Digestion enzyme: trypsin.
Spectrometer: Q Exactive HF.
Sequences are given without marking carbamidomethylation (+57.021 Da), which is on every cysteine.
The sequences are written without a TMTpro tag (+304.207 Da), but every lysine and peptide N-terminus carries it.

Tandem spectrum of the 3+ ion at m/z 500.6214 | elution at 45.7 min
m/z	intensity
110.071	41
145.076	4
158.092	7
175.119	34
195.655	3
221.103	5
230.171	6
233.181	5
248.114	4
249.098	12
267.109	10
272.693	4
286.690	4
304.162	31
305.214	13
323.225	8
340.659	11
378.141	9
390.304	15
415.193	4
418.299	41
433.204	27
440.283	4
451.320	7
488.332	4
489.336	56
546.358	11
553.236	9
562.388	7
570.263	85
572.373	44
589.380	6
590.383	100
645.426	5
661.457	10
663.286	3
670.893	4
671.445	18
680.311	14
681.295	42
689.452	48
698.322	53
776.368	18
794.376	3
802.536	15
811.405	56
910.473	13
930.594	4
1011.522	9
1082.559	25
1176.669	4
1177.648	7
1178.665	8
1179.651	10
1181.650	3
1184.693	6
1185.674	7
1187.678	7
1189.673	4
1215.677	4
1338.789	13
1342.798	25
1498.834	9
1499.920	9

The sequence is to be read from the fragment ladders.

A neutral mass of 1498.842 Da follows from the precursor at m/z 500.6214 with charge 3+.

y ladder as read from the C-terminus, with water plus a proton (19.018) as the base:
y1 175.119: +156.101 = R
y2 304.162: +129.043 = E
y3 433.204: +129.042 = E
y4 570.263: +137.059 = H
y5 698.322: +128.059 = Q
y6 811.405: +113.083 = L/I
y7 910.473: +99.068 = V
y8 1011.522: +101.049 = T
y9 1082.559: +71.037 = A
The gap from the last y ion to the whole peptide (MH+) is 417.29, which corresponds to L/I with the terminal +304.21

b ions, from the N-terminus, starting at a proton (1.007):
b1 418.299: +417.292 = L/I with the terminal +304.21
b2 489.336: +71.037 = A
b3 590.383: +101.047 = T
b4 689.452: +99.069 = V
b5 802.536: +113.084 = L/I
b6 930.594: +128.058 = Q

Peptide: IATVLQHEER | calculated mass: 1498.843 Da. The masses do not tell L from I, so that choice is not read from the ladders.

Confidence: 0.99
Fragment matches: [(590.38, "b3"), (570.26, "y4"), (489.34, "b2"), (811.41, "y6"), (698.32, "y5"), (689.45, "b4"), (572.37, "b3-18"), (681.30, "y5-17"), (418.30, "b1"), (110.07, "imm H"), (175.12, "y1"), (304.16, "y2"), (433.20, "y3"), (1082.56, "y9"), (671.45, "b4-18"), (802.54, "b5"), (390.30, "a1"), (680.31, "y5-18"), (910.47, "y7"), (305.21, "cleaved tag"), (249.10, "int. HE-18"), (340.66, "y5-18^2"), (267.11, "int. HE"), (661.46, "a4"), (553.24, "y4-17"), (1011.52, "y8"), (158.09, "y1-17"), (562.39, "a3"), (930.59, "b6"), (415.19, "y3-18"), (794.38, "y6-17")]